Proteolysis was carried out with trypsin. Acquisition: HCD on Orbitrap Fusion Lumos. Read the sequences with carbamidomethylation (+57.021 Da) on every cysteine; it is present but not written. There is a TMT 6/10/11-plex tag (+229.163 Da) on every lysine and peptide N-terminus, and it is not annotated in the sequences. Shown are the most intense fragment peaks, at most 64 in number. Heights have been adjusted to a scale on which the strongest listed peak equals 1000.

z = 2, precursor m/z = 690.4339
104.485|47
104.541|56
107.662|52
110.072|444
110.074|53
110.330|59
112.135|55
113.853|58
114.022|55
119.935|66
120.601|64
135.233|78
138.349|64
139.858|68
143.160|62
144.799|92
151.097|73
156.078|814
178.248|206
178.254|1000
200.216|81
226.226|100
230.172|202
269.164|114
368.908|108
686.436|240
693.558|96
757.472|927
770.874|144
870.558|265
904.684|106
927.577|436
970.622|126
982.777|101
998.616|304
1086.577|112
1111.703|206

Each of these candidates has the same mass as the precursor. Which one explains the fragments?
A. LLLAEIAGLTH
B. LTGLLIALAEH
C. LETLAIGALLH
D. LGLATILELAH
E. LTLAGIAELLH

Answer: C (LETLAIGALLH).

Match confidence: secure
Annotation: {"156.078": "y1 +H", "269.164": "y2 +L", "686.436": "b4", "757.472": "b5 +A", "870.558": "b6 +I", "927.577": "b7 +G", "998.616": "b8 +A", "1111.703": "b9 +L", "970.622": "a8", "110.072": "Imm-H", "230.172": "cleaved tag"}